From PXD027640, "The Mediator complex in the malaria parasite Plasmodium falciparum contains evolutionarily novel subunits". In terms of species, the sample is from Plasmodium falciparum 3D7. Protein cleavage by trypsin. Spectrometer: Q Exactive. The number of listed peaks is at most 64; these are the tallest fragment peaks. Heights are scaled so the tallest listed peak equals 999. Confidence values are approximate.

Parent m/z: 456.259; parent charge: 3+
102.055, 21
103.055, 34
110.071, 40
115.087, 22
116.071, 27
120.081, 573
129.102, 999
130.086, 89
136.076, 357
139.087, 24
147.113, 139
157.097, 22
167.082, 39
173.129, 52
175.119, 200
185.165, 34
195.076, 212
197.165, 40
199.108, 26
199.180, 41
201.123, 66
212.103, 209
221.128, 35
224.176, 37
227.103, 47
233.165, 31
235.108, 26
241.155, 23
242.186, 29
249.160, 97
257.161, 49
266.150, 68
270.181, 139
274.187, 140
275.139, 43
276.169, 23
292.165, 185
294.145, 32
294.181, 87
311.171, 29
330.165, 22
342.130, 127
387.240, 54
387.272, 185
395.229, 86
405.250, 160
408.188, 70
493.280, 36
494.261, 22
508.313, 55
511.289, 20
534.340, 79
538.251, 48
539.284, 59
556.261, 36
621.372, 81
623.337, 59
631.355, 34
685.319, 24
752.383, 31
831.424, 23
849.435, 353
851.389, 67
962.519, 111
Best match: IYKLPEDLTFK
Est. probability: 99%
Mods: none
Formula: C66H103N13O18
Intensity explained: 56%
Protein: Nucleolar GTP-binding protein 2 (PF3D7_1423000, Q8ILM2)
Protein positions: 408-418
Species: Plasmodium falciparum
Neutral mass: 1365.755 Da
Explained peaks: 102.055 imm E | 120.081 imm F | 129.102 y1-H2O | 130.086 y1-NH3 | 136.076 imm Y | 147.113 y1 | 249.160 a2 | 276.169 y2-H2O | 294.181 y2 | 330.165 internal DLT | 342.130 internal PED | 387.240 b3-H2O | 395.229 y3 | 405.250 b3 | 508.313 y4 | 556.261 internal PEDLT | 623.337 y5 | 752.383 y6 | 831.424 y7-H2O | 849.435 y7 | 962.519 y8